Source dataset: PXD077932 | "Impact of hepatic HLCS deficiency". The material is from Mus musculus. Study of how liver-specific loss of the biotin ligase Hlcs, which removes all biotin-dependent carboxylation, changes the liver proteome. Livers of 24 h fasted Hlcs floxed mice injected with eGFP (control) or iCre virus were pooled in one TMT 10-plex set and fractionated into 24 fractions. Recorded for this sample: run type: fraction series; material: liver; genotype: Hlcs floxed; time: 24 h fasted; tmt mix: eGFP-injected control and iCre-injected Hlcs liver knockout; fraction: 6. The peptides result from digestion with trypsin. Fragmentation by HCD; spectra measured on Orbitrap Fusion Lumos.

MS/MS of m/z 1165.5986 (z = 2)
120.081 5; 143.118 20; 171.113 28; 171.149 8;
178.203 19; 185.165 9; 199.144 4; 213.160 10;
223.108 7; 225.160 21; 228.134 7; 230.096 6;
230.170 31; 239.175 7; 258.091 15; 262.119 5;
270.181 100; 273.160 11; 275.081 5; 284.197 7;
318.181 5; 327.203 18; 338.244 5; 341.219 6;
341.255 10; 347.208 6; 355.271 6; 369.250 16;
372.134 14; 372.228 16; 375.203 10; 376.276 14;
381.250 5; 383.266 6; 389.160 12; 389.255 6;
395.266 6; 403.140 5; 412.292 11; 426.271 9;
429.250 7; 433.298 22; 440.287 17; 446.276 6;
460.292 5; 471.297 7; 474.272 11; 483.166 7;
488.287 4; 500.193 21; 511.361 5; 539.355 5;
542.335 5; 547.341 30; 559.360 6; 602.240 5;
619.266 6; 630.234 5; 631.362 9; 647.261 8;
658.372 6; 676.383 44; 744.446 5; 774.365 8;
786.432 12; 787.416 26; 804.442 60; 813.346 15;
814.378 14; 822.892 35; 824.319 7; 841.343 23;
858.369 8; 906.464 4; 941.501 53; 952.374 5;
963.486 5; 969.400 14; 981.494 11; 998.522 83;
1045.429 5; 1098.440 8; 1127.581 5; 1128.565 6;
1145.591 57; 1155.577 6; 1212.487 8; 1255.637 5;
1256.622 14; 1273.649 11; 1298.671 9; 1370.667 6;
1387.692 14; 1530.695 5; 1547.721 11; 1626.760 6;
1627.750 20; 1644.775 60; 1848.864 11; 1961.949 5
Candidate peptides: {"GLVVLGFPC[+57.0215]NQFGHQENGK[+229.1629]": "very strong, 99%"}
PTMs: carbamidomethylation on C9 and a TMT 6/10/11-plex tag on K19
Molecular formula: C101[13C]4H161N28[15N]O29S
Calculated monoisotopic mass: 2329.1840 Da
Explained intensity: 69%
Order not shown by the fragments: G1-L2
Labelled peaks: 270.181 is b3 | 998.522 is y7 | 804.442 is y5 | 1644.775 is y12 | 1145.591 is y8 | 941.501 is y6 | 676.383 is y4 | 822.892 is y12^2 | 230.170 is cleaved tag | 547.341 is y3 | 171.113 is b2 | 787.416 is y5-17 | 433.298 is y2 | 500.193 is int(PC[+57.0215]NQ) | 143.118 is a2 | 1627.750 is y12-17 | 369.250 is b4 | 258.091 is int(PC[+57.0215]) | 372.134 is int(PC[+57.0215]N) | 376.276 is y1 | 814.378 is y12-17^2 | 1387.692 is y10 | 1256.622 is y9-17 | 786.432 is y5-18 | 1848.864 is y14 | 1547.721 is y11 | 1273.649 is y9 | 341.255 is a4 | 213.160 is int(LV) | 185.165 is int(LV-28) | 647.261 is int(PC[+57.0215]NQF) | 774.365 is y11^2 | 171.149 is int(VV-28) | 230.096 is int(PC[+57.0215]-28) | 1626.760 is y12-18 | 1370.667 is y10-17 | 658.372 is y4-18 | 1128.565 is y8-17 | 511.361 is a6 | 120.081 is immonium F | 539.355 is b6 | 318.181 is int(LGF) | 1530.695 is y11-17 | 1127.581 is y8-18 | 1255.637 is y9-18 | 1961.949 is y15 | 403.140 is int(C[+57.0215]NQ) | 275.081 is int(C[+57.0215]N) | 199.144 is int(VV)